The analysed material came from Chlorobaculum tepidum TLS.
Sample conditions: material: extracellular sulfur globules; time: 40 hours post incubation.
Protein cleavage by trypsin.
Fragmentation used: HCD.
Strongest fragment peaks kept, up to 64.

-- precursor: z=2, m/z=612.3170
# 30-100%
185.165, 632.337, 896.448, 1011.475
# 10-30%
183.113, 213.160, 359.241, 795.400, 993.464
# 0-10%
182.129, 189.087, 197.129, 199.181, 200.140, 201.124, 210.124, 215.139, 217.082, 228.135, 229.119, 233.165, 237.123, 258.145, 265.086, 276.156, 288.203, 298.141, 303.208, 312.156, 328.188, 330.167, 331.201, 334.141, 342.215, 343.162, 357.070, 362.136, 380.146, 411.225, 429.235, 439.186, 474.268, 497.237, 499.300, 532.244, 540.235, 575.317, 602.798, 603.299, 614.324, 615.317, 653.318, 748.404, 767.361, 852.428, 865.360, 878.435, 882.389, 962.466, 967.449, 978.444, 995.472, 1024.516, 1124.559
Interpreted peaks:
mz,ion
185.165,a2
189.087,DT-CO internal
201.124,ID-CO internal
213.160,b2
217.082,DT internal
229.119,ID internal
288.203,y2
312.156,IDT-H2O internal
328.188,b3
330.167,IDT internal
342.215,y3-NH3
359.241,y3
362.136,DTY-H2O internal
380.146,DTY internal
411.225,b4-H2O
429.235,b4
474.268,y4
497.237,y9-H2O++
575.317,y5
614.324,y6-H2O
615.317,y6-NH3
632.337,y6
795.400,y7
878.435,y8-H2O
896.448,y8
993.464,y9-H2O
1011.475,y9
1124.559,y10
Proposed peptides:
1) VIDTYGTDALR (confidence 99%)
Formula: C53H86N14O19 | Error: +0.1 ppm | Bonds covered: 9 of 10 | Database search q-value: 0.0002 | Protein: Valine--tRNA ligase (valS, Q8KC74) | Residues: 550-560